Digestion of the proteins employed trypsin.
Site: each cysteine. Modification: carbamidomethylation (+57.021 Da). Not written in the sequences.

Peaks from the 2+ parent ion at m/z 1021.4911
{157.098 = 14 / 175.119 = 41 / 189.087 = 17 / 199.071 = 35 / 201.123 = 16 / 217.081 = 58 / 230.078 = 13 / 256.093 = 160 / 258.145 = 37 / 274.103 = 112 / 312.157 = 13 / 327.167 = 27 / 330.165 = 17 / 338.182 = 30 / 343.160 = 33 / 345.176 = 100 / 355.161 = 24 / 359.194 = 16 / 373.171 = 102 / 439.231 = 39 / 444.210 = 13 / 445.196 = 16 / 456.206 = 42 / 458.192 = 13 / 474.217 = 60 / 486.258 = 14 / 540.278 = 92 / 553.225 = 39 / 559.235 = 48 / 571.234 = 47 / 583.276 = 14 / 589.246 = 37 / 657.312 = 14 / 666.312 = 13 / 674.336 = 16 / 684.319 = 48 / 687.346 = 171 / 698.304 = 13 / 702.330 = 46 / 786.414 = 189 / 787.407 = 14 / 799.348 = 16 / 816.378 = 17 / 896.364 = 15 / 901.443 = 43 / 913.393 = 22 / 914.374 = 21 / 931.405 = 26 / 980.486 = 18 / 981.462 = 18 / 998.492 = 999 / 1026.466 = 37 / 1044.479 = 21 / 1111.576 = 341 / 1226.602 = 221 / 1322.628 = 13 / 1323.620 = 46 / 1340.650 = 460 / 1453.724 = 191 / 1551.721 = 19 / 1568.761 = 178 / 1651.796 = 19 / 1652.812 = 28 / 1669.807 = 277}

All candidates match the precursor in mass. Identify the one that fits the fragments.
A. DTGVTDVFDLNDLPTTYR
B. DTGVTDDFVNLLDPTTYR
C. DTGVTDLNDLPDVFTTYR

Choice C, DTGVTDLNDLPDVFTTYR.

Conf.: 0.99
Peak labels:
175.12  y1+
338.18  y2+
439.23  y3+
540.28  y4+
687.35  y5+
786.41  y6+
901.44  y7+
998.49  y8+
1111.58  y9+
1226.60  y10+
1340.65  y11+
1453.72  y12+
1568.76  y13+
1669.81  y14+
217.08  b2+
274.10  b3+
373.17  b4+
474.22  b5+
589.25  b6+
702.33  b7+
816.38  b8+
931.41  b9+
1044.48  b10+
980.49  y8-H2O+
981.46  y8-NH3+
1322.63  y11-H2O+
1323.62  y11-NH3+
1551.72  y13-NH3+
1651.80  y14-H2O+
199.07  b2-H2O+
256.09  b3-H2O+
355.16  b4-H2O+
456.21  b5-H2O+
571.23  b6-H2O+
684.32  b7-H2O+
799.35  b8-NH3+
913.39  b9-H2O+
914.37  b9-NH3+
1026.47  b10-H2O+
189.09  a2+
345.18  a4+
674.34  a7+
157.10  internal GV
201.12  internal VT
230.08  internal ND
258.15  internal TGV
312.16  internal PDV
330.17  internal TDL
343.16  internal DLN
359.19  internal TGVT
444.21  internal TDLN
1652.81  y14-H2O+ iso1